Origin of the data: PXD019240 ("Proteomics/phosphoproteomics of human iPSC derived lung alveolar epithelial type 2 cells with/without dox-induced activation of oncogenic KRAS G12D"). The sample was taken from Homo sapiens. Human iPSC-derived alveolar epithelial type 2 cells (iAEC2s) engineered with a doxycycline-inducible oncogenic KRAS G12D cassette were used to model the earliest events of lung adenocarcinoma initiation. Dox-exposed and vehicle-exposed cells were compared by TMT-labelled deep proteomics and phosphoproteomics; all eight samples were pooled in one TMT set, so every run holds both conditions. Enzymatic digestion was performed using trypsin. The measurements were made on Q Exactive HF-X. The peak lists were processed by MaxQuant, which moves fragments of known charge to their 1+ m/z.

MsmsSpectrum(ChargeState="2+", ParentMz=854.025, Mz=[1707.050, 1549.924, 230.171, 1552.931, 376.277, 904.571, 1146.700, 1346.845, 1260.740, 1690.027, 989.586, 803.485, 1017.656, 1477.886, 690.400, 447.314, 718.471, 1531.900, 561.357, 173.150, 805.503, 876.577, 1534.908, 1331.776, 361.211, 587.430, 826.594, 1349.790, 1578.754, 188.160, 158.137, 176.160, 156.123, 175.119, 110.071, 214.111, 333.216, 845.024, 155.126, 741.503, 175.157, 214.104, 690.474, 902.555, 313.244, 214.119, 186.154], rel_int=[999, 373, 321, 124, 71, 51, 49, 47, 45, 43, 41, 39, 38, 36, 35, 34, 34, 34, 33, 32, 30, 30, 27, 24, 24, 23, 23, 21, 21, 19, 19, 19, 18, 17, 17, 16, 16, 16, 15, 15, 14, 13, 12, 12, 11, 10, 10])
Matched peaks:
mz,ion
376.28,y1
447.31,y2
561.36,y3
690.40,y4
803.49,y5
902.56,y6
989.59,y7
1346.85,y8
361.21,b1
718.47,b2
805.50,b3
904.57,b4
1017.66,b5
1146.70,b6
1260.74,b7
1331.78,b8
333.22,a1
690.47,a2
876.58,a4
845.02,precursor-H2O++
1707.05,precursor
230.17,whole tag
Candidates:
  [+229.1629]-MK[+229.1629]SVIENAK[+229.1629], 99%
Modified residues: a TMT 6/10/11-plex tag on the N-terminus, a TMT 6/10/11-plex tag on K2 and a TMT 6/10/11-plex tag on K9; Chemical formula: C67[13C]12H138N15[15N]3O20S; Share of listed intensity explained: 67%; Bonds covered: 8 of 8; Source protein: MICOS complex subunit MIC60 (IMMT, Q16891); Position in protein: 305-313; Measured neutral mass: 1706.035 Da; Residues the ladder does not order: none